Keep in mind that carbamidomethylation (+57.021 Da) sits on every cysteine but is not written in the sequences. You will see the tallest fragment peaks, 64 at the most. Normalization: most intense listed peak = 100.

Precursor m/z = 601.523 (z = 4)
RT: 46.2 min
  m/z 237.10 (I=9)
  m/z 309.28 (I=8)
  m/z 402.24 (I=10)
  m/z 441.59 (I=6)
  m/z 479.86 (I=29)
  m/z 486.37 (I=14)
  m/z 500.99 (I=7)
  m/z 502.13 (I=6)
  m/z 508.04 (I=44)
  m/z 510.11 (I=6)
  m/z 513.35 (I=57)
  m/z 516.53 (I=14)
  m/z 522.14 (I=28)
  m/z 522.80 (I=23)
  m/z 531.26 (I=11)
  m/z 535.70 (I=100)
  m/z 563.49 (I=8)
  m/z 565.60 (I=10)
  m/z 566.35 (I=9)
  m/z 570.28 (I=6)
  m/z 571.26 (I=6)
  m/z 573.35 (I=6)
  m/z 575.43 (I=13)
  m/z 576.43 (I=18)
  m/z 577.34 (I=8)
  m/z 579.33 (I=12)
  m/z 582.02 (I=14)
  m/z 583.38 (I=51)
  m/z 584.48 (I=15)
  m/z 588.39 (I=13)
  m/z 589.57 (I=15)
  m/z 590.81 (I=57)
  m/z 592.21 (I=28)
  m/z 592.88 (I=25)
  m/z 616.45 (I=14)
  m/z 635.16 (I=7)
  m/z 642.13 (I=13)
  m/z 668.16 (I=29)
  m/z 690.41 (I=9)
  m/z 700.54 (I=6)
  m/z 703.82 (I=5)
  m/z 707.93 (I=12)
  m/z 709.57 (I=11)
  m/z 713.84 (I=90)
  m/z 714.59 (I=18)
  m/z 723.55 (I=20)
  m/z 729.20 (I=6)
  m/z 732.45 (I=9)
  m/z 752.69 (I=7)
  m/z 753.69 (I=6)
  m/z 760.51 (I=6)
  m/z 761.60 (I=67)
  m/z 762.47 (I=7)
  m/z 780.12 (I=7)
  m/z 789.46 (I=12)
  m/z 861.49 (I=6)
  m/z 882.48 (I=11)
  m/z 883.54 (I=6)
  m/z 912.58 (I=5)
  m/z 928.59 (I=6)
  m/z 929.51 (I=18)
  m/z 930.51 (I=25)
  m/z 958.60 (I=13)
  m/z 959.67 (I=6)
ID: TYHVDEHPSDTYPEDDKNIK (secure)
Modified residues: none | Chemical formula: C104H151N27O39 | Share of listed intensity explained: 33% | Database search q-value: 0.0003 | Organism: Staphylococcus aureus
Peaks accounted for:
  237.10 a2
  402.24 b3
  479.86 y8(2+)
  508.04 y13(3+)
  616.45 b5
  642.13 b11(2+)
  668.16 y17(3+)
  713.84 y18(3+)
  723.55 b12(2+)
  732.45 y6
  761.60 y13(2+)
  861.49 y7
  882.48 b7
  883.54 b7 isotope
  958.60 y8
  959.67 y8 isotope

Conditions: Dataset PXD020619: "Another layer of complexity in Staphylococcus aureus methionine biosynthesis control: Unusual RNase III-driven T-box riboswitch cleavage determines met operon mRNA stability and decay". The analysed material came from Staphylococcus aureus subsp. aureus str. Newman. The digesting enzyme was trypsin. The fragmentation method was CID. Expect fragment mass errors of up to 0.5 m/z.